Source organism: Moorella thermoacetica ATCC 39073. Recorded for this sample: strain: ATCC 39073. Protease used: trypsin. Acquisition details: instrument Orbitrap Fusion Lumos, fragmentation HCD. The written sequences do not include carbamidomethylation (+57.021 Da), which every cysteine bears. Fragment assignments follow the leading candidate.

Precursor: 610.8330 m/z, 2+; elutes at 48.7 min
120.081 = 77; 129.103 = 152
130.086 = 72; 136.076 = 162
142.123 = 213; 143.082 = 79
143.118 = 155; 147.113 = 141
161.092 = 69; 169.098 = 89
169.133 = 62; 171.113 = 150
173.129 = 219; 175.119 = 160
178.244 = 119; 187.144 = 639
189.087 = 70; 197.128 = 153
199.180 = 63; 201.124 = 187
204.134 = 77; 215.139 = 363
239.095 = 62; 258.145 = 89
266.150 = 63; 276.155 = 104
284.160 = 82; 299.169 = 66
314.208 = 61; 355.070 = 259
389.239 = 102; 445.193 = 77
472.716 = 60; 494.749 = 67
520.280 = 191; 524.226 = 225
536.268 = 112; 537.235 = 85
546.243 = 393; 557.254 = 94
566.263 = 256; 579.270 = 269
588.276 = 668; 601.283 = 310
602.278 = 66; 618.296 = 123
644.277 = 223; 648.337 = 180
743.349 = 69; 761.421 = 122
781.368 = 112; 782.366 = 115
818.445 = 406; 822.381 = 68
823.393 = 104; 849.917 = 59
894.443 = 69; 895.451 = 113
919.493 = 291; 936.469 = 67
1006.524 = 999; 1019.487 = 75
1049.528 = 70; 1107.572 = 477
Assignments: y1-18 = 129.103; y1-17 = 130.086; internal GL-28 = 143.118; y1 = 147.113; internal TS-28 = 161.092; internal GL = 171.113; a2 = 187.144; internal TS = 189.087; b2-18 = 197.128; b2 = 215.139; y2-18 = 258.145; y2 = 276.155; b3-18 = 284.160; internal GLQ = 299.169; y3 = 389.239; y4 = 520.280; y5 = 648.337; y6 = 761.421; y7 = 818.445; y8 = 919.493; y9 = 1006.524; y10 = 1107.572
Peptide matches:
- ITSTGLQMIEK	99%
Calculated mass: 1219.6482 Da
Intensity explained: 46%
Cleavages seen: 10 of 10
Residues whose order the peaks leave open: none